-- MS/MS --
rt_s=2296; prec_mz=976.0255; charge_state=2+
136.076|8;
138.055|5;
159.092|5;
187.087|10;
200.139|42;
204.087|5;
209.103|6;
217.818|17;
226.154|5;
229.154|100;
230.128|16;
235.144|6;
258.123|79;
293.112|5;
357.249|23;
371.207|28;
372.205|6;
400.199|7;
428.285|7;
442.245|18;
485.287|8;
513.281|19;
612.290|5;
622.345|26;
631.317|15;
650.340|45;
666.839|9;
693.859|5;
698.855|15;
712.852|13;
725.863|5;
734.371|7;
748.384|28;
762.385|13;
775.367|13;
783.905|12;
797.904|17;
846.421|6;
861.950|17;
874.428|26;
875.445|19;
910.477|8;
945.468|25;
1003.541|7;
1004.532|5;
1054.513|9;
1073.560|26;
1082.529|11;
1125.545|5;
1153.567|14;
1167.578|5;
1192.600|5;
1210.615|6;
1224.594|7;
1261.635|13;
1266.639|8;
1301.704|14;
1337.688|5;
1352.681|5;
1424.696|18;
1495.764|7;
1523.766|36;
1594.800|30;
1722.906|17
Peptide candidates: {"AWIAAHPQKEEYVAKPL": "99%"}
Modifications: none
Monoisotopic mass: 1950.0363 Da
Explained intensity: 68%
Measured neutral mass: 1950.036 Da
Peak annotations: 229.154 [y2], 258.123 [b2], 650.340 [b6], 200.139 [internal-AK], 1523.766 [b13], 1594.800 [b14], 371.207 [b3], 622.345 [a6], 357.249 [y3], 875.445 [b8], 513.281 [b5], 1424.696 [b12], 442.245 [b4], 797.904 [b14 2+], 861.950 [b15 2+], 1722.906 [b15], 230.128 [a2], 631.317 [b11 2+], 1301.704 [y11], 712.852 [b12 2+], 762.385 [b13 2+], 1261.635 [b11], 136.076 [immonium Y], 910.477 [b16 2+], 485.287 [a5], 428.285 [y4], 1003.541 [b9], 1495.764 [a13], 209.103 [internal-AH], 159.092 [immonium W], 226.154 [internal-KP], 293.112 [internal-EY]

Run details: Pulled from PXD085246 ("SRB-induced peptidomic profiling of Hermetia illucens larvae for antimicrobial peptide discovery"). Taxonomy: Hermetia illucens. Experimental condition: material: whole larvae; time: fifth-instar larvae, 24 h after challenge; treatment: untreated control; extract: 8 M urea lysate, ultrafiltration filtrate (peptides). Digestion enzyme: none used. Instrument = Q Exactive HF-X; fragmentation = HCD.